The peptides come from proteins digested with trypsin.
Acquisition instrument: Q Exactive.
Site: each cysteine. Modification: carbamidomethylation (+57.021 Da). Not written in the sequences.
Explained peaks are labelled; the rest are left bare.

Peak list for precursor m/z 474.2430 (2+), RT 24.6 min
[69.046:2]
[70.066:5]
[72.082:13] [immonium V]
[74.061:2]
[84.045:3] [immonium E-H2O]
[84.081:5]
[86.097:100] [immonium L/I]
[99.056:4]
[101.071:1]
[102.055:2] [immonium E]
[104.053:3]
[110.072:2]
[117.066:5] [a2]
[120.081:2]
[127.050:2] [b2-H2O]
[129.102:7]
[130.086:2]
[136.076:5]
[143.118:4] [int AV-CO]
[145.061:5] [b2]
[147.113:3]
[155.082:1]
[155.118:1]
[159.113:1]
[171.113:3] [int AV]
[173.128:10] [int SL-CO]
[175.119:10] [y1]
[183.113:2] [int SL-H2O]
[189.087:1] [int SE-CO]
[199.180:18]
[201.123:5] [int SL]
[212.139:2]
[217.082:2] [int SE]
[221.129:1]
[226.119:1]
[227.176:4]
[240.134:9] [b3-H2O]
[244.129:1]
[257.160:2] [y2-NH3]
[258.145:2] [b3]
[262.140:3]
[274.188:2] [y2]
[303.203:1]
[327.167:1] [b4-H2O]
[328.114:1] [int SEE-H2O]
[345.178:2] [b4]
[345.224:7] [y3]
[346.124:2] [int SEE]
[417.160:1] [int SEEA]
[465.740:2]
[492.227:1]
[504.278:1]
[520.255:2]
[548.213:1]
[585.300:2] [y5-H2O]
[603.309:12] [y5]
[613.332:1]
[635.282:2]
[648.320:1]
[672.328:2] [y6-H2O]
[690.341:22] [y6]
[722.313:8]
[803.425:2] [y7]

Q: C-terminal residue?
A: Arginine (R)

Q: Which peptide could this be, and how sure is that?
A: {"GSLSEEAVR": 0.99}

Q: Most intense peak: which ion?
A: What appears at m/z 86.097 is immonium L/I, namely the immonium ion of leucine or isoleucine.

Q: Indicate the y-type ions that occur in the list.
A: y1, y2, y3, y5, y6 and y7.

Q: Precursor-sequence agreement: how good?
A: The calculated value is m/z 474.2433, and the resulting error is -0.6 ppm.